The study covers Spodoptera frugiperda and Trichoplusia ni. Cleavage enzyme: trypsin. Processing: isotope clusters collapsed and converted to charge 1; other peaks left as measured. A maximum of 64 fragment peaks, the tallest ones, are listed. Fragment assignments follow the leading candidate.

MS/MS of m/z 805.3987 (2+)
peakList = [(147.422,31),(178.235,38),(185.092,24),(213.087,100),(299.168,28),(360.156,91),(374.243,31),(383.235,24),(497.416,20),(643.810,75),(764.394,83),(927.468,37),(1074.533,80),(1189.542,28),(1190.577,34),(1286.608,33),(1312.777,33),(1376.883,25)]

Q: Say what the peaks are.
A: y3 = 374.243 | y6 = 764.394 | y7 = 927.468 | y8 = 1074.533 | y9 = 1189.542 | y10 = 1286.608 | y10 2+ = 643.810 | int(PD-CO) = 185.092 | int(PD) = 213.087 | int(PDF) = 360.156

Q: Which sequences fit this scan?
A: (-17.03)-QLVPDFYNFEVQK, probability 99%

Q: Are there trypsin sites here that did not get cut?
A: No missed cleavages.

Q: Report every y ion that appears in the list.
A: y3, y6, y7, y8, y9 and y10.